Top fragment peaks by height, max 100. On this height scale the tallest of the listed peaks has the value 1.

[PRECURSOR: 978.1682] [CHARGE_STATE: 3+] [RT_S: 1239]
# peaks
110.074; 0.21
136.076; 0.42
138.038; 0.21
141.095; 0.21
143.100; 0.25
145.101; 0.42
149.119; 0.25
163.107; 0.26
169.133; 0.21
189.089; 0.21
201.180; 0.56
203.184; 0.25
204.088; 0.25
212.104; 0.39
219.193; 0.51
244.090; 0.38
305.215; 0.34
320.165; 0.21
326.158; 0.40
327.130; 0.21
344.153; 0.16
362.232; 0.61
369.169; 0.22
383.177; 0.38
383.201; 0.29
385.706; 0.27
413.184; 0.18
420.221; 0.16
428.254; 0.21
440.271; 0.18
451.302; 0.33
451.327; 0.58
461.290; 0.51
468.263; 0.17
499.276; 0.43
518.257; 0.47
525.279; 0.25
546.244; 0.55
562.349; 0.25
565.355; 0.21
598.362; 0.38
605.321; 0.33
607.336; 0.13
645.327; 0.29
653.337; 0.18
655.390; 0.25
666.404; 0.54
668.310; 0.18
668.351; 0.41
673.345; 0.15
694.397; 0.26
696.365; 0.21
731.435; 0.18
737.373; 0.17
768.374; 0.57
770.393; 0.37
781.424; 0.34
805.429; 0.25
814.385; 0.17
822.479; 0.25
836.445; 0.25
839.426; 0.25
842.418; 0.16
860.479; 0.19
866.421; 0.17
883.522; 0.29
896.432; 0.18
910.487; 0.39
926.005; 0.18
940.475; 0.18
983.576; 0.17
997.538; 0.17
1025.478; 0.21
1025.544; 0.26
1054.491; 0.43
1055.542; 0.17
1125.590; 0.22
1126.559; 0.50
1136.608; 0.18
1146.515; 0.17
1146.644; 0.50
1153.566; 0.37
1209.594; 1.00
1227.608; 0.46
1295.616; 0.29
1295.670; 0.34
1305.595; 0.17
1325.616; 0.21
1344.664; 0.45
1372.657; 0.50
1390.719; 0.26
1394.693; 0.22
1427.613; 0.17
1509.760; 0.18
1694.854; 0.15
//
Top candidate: (+304.21)-YGQDATNVGDEGGFAPNIQENK(+304.21)
Reliability: probable
Elemental formula: C112[13C]14H194N34[15N]2O44; Monoisotopic mass: 2931.4460 Da; Matched intensity: 16%; Cleavages seen: 11 of 21; Residues the ladder does not order: G2-D4, G9-D10, E11-A15, P16-Q19
Fragment ions: 451.327 y(1); 768.374 b(4); 1146.644 y(7); 1054.491 b(7); 136.076 imm Y; 1153.566 b(8); 694.397 y(3); 839.426 b(5); 805.429 y(4)-NH3; 565.355 y(2); 1325.616 b(10); 440.271 a(1); 940.475 b(6); 468.263 b(1)

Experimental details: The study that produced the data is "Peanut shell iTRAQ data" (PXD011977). The sample was obtained from Arachis hypogaea. Conditions of this sample: run type: fraction series; material: shell; extract: high-pH reversed-phase peptide fraction; itraq channels: mixed treatment conditions. Proteins were subjected to digestion with trypsin. What were the spectra measured on? TripleTOF 5600.